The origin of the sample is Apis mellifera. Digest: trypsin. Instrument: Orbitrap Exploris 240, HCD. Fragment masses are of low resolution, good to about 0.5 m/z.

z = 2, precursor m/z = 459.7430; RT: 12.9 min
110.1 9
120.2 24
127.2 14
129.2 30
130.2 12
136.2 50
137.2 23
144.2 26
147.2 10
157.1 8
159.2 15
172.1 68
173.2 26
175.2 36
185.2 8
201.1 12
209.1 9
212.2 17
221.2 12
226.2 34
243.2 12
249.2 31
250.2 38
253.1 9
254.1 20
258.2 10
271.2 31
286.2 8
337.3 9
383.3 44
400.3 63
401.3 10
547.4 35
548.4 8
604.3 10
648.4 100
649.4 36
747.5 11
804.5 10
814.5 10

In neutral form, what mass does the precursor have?
With 1.00728 as the proton mass, (m/z − 1.00728) × 2 = 917.471 Da.

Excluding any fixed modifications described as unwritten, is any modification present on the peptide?
No.

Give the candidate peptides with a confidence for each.
NGVTFPQR
Conf.: 99%
Could also be: none

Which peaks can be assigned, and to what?
- 175.2: y1 +R
- 400.3: y3 +PQ
- 547.4: y4 +F
- 648.4: y5 +T
- 747.5: y6 +V
- 804.5: y7 +G
- 172.1: b2 +NG
- 271.2: b3 +V
- 157.1: y1-H2O
- 286.2: y2-NH3
- 383.3: y3-NH3
- 253.1: b3-H2O
- 254.1: b3-NH3
- 144.2: a2
- 243.2: a3
- 120.2: immonium F
- 401.3: y3 iso1
- 548.4: y4 iso1
- 649.4: y5 iso1

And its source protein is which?
Hexamerin 70c (Hex70c, A0A8U1C2Y4), residues 305 to 312.

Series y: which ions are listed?
y1, y3, y4, y5, y6 and y7.

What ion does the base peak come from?
Ion: y5. m/z: 648.4. Corresponds to the last 5 residues (TFPQR), charge 1+.

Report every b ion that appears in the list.
b2 and b3.